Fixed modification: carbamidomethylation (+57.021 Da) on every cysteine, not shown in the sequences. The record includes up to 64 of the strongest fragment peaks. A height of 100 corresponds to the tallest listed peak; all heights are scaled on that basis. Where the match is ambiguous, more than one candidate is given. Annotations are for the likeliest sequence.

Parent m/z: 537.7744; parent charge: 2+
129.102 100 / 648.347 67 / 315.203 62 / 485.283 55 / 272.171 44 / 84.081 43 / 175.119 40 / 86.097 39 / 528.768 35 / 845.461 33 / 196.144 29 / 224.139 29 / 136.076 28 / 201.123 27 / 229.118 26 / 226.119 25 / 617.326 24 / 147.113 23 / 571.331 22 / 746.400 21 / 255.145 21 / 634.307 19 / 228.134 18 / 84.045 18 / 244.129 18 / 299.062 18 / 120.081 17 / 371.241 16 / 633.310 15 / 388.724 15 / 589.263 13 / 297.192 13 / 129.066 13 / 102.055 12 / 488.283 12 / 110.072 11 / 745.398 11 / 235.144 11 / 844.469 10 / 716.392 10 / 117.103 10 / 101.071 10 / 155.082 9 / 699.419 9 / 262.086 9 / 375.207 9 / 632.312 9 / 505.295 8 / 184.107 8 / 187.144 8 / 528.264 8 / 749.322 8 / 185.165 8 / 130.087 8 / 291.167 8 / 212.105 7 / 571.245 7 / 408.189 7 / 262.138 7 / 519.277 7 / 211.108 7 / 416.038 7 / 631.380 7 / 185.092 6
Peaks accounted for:
y1+	147.11
y6+	633.31
y7+	746.40
b2+	129.07
y1-H2O+	129.10
y1-NH3+	130.09
y2-NH3+	244.13
a2+	101.07
precursor-H2O++	528.77
imm E-H2O	84.05
imm K-NH3	84.08
imm L/I	86.10
imm E	102.06
Assignment: AGAELSDAVNK (very likely)
PTMs: none; Formula: C44H75N13O18; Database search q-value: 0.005; Protein: DNA-binding protein, HU family (PBR_2891, D8DT29); Protein positions: 84-94; Taxon: Segatella baroniae; Measured neutral mass: 1073.534 Da; Order not fixed by the main ion series: A1-G2, A3-E4, S6-N10

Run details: Material from Segatella baroniae B14 was analysed. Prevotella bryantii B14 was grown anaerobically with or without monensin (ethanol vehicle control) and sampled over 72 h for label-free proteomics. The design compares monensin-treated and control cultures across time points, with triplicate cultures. Sample details: strain: B14; material: cells; medium: M2-B. The sample was digested using trypsin. Tandem mass spectra were obtained on Q Exactive HF by means of HCD fragmentation.